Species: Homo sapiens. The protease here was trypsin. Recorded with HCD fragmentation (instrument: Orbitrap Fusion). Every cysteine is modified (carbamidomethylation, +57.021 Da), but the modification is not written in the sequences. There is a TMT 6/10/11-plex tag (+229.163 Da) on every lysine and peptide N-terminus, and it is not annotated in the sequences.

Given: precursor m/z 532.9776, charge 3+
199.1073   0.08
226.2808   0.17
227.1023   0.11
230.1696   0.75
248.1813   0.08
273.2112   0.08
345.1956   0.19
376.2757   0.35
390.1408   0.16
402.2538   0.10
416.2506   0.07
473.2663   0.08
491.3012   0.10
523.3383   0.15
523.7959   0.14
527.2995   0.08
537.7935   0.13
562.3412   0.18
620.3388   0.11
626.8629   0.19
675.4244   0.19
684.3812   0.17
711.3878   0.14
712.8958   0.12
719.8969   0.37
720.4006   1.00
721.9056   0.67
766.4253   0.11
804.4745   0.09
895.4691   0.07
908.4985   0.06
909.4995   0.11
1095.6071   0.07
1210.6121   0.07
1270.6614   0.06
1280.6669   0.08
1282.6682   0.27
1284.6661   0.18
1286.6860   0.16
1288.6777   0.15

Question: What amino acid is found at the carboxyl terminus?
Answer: Lysine, written K.

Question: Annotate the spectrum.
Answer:
m/z 230.1696: whole tag
m/z 345.1956: b1
m/z 376.2757: y1
m/z 416.2506: b3++
m/z 473.2663: b4++
m/z 523.3383: y2
m/z 527.2995: precursor-NH3+++
m/z 537.7935: b5++
m/z 626.8629: y6++
m/z 766.4253: y4
m/z 895.4691: y5

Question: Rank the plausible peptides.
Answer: DKENEFK
Chance of being right: 99%
Competing matches: none found